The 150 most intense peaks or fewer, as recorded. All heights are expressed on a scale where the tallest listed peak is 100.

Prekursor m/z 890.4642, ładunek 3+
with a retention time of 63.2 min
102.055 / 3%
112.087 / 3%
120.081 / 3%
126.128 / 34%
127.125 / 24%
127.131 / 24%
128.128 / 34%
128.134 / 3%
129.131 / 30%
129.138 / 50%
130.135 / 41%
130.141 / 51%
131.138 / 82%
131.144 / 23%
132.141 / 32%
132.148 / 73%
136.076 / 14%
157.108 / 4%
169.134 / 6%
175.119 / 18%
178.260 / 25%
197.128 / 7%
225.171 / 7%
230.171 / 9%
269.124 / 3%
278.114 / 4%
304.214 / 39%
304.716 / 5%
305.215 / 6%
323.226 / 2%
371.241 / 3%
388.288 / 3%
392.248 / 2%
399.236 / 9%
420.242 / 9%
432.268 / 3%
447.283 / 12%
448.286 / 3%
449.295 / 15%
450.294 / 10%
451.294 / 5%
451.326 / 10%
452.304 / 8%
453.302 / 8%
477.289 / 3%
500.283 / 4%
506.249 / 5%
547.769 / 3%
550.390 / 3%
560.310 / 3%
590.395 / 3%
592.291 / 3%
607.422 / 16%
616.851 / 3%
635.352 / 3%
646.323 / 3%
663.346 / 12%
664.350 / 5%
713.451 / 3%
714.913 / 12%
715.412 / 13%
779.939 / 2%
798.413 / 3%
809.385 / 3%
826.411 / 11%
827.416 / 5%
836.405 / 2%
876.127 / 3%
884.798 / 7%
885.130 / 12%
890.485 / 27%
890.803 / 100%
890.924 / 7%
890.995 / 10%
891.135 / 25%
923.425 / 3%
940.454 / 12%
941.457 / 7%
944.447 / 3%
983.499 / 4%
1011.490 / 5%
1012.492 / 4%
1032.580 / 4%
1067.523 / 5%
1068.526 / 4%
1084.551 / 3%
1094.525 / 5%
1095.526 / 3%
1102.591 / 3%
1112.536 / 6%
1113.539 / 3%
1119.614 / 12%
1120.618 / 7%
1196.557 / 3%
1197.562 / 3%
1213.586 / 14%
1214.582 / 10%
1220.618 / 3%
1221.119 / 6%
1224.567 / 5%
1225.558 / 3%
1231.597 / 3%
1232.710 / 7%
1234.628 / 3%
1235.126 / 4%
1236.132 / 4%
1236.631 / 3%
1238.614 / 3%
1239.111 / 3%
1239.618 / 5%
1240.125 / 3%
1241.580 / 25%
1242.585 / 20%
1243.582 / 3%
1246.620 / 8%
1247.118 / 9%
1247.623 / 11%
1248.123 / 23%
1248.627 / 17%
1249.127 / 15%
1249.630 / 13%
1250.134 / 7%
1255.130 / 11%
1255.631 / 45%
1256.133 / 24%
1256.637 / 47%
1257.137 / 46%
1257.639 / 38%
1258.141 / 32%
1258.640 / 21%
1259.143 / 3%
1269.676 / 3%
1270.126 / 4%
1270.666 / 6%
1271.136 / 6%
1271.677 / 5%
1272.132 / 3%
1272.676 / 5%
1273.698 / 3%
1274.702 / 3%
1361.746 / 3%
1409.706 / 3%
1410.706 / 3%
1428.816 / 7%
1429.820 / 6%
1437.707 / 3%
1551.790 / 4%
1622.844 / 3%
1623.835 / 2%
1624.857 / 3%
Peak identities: y1 = 175.119, y2 = 607.422, y2²⁺ = 304.214, y5 = 1032.580, y6 = 1119.614, y6²⁺ = 560.310, y7²⁺ = 616.851, y9 = 1428.816, y9²⁺ = 714.913, b3 = 399.236, b4 = 500.283, b5 = 663.346, b6 = 826.411, b7 = 940.454, b8 = 1011.490, b8²⁺ = 506.249, b9 = 1112.536, b10 = 1241.580, b12 = 1437.707, y1-H2O = 157.108, y2-NH3 = 590.395, y6-NH3 = 1102.591, b5-NH3 = 646.323, b6-NH3 = 809.385, b7-NH3 = 923.425, b9-H2O = 1094.525, b9-H2O²⁺ = 547.769, a3 = 371.241, a5 = 635.352, a6 = 798.413, a8 = 983.499, a10 = 1213.586, a12 = 1409.706, p-NH3³⁺ = 884.798, internal-PV-CO = 169.134, internal-PV = 197.128, internal-YN = 278.114, immonium E = 102.055, immonium R-NH3 = 112.087, immonium F = 120.081, immonium Y = 136.076, tag ion = 305.215, reporter = 126.128, reporter = 127.125, reporter = 127.131, reporter = 128.128, reporter = 128.134, reporter = 129.131, reporter = 129.138, reporter = 130.135, reporter = 130.141, reporter = 131.138, reporter = 131.144, reporter = 132.141, reporter = 132.148, y2²⁺+i = 304.716, b5+i = 664.350, y9²⁺+i = 715.412, b6+i = 827.416, p-NH3³⁺+i = 885.130, b7+i = 941.457, b8+i = 1012.492, b9-H2O+i = 1095.526, b9+i = 1113.539, y6+i = 1120.618, a10+i = 1214.582, b10+i = 1242.585, b10+2i = 1243.582, a12+i = 1410.706, y9+i = 1429.820
Proposed peptides:
* RLETYYNATEPVISFYDK(+304.21)R - 90%
Calculated monoisotopic mass: 2668.3822 Da
Share of listed intensity explained: 53%
Cleavages seen: 13 of 18
Protein match: Adenylate kinase isoenzyme 1 (Ak1, Q9R0Y5)
Location: 149-167
Measured neutral mass: 2668.371 Da

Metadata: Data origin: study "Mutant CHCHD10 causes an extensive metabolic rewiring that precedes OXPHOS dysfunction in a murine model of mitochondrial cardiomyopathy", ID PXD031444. Sample origin: Mus musculus. Recorded for this sample: material: heart. Digestion was done with trypsin. Instrument used: Orbitrap Fusion Lumos. Fragmentation used: HCD.